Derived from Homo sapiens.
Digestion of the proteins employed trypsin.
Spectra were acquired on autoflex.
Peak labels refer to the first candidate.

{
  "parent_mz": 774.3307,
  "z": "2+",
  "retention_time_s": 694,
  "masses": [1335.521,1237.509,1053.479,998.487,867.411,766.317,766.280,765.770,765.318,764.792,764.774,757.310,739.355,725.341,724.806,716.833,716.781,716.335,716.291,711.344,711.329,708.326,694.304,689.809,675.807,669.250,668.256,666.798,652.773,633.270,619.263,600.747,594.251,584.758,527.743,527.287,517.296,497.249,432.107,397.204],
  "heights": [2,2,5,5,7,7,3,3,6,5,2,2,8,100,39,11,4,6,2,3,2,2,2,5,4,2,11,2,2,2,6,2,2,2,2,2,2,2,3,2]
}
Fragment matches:
497.249,y4
739.355,y7 +GGQ
867.411,y8 +Q
1053.479,y10 +GE
584.758,y11++ +D
1335.521,y12 +S(ph)
668.256,y12++
724.806,y13++ +I
1237.509,y12-H3PO4
619.263,y12-H3PO4++
675.807,y13-H3PO4++
716.291,y13-NH3++
397.204,b4-H3PO4
711.329,b7-H3PO4
725.341,precursor-H3PO4++
765.318,precursor-H2O++
Top candidate: VIS(ph)DGEQGGQQGHR
Probability correct: 99%
Modifications: phosphorylation on S3 | Mass error: -3.7 ppm | Bonds covered: 7 of 13 | Protein match: Solute carrier family 38 member 10 (SLC38A10, Q9HBR0) | Protein's organism: Homo sapiens | Observed mass: 1546.647 Da | Order not fixed by the main ion series: G5-E6, G8-Q10, Q11-R14